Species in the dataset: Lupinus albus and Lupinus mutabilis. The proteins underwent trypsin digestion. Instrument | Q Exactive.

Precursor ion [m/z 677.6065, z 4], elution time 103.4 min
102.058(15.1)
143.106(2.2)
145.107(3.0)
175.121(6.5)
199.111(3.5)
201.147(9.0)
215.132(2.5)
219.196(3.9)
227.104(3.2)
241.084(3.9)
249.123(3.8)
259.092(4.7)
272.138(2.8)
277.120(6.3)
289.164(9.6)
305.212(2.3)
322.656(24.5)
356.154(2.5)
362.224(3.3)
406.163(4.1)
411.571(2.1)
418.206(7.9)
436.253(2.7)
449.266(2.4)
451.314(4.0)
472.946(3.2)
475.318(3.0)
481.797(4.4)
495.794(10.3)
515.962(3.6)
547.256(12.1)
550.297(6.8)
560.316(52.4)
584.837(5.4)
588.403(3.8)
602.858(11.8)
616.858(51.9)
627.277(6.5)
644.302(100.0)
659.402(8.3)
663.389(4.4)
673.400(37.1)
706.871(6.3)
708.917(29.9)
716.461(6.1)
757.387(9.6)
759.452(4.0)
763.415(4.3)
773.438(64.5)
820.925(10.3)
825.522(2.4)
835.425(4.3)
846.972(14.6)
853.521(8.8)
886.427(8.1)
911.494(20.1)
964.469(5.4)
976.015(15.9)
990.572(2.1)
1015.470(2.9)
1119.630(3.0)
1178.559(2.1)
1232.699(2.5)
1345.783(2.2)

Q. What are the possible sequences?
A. (itraq8)-GLLQHHEIIAEFEEIPEENR 0.99

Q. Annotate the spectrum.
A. 175.121: y1 | 289.164: y2 | 418.206: y3 | 644.302: y5 | 322.656: y5 2+ | 757.387: y6 | 886.427: y7 | 1015.470: y8 | 475.318: b2 | 588.403: b3 | 716.461: b4 | 853.521: b5 | 990.572: b6 | 495.794: b6 2+ | 1119.630: b7 | 560.316: b7 2+ | 1232.699: b8 | 616.858: b8 2+ | 411.571: b8 3+ | 1345.783: b9 | 673.400: b9 2+ | 449.266: b9 3+ | 708.917: b10 2+ | 472.946: b10 3+ | 773.438: b11 2+ | 515.962: b11 3+ | 846.972: b12 2+ | 911.494: b13 2+ | 976.015: b14 2+ | 272.138: y2-NH3 | 627.277: y5-NH3 | 825.522: a5 | 227.104: internal PE | 241.084: internal EE-H2O | 249.123: internal EF-CO | 259.092: internal EE | 277.120: internal EF | 406.163: internal EFE | 305.212: cleaved tag

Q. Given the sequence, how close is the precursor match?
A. By calculation the m/z is 677.6053, which means an error of +1.8 ppm.

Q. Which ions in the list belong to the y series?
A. y1, y2, y3, y5, y6, y7 and y8.

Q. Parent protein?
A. Sucrose synthase (Lalb_Chr07g0181391, A0A6A4Q8V2, Lupinus albus), residues 40 to 59 (shared; other genes: 1).

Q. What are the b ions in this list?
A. b2, b3, b4, b5, b6, b7, b8, b9, b10, b11, b12, b13 and b14.